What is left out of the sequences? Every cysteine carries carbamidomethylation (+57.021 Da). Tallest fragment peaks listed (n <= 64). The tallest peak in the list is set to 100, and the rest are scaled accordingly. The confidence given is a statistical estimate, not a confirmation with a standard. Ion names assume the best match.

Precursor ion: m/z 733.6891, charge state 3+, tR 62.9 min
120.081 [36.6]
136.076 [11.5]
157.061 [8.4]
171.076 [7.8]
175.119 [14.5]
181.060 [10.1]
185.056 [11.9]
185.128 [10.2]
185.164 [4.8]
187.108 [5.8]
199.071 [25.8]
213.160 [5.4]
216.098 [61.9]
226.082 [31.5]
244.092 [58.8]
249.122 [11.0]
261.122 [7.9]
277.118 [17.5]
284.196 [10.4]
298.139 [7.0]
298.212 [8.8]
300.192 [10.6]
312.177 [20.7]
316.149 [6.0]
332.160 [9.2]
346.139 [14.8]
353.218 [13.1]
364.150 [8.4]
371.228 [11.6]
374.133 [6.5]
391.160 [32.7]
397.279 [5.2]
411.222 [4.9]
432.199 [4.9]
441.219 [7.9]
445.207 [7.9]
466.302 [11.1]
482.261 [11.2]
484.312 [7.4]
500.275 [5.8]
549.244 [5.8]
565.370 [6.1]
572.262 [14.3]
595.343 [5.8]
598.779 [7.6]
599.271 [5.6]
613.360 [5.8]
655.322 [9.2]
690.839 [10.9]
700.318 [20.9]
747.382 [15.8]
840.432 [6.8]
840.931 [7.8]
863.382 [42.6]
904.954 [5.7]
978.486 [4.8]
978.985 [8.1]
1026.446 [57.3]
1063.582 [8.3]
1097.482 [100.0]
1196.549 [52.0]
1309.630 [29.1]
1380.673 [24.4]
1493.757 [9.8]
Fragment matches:
175.119  y_1+ +R
312.177  y_2+ +H
441.219  y_3+ +E
572.262  y_4+ +M
700.318  y_5+ +Q
863.382  y_6+ +Y
432.199  y_6++
1026.446  y_7+ +Y
1097.482  y_8+ +A
549.244  y_8++
1196.549  y_9+ +V
598.779  y_9++
1309.630  y_10+ +L
655.322  y_10++
1380.673  y_11+ +A
690.839  y_11++
1493.757  y_12+ +L
747.382  y_12++
840.432  y_14++ +SV
904.954  y_15++ +E
978.486  y_16++ +F
244.092  b_2+ +NE
391.160  b_3+ +F
226.082  b_2-H2O+
374.133  b_3-NH3+
216.098  a_2+
185.128  internal LA
185.164  internal VL-CO
187.108  internal SV
213.160  internal VL
249.122  internal EF-CO
277.118  internal EF
284.196  internal VLA
298.139  internal ESV-H2O
298.212  internal LAL
300.192  internal SVL
316.149  internal ESV
346.139  internal FES-H2O
364.150  internal FES
371.228  internal SVLA
397.279  internal VLAL
120.081  immonium F
136.076  immonium Y
840.931  y_14++ M+1
978.985  y_16++ M+1
Best candidate: NEFESVLALVAYYQMEHR
Certainty: 0.99
Other contenders: none
Error: -0.5 ppm
Matched intensity: 83%
Precursor neutral mass: 2198.045 Da

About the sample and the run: The sample material stems from Homo sapiens. The protease used was trypsin. The fragments were produced by HCD.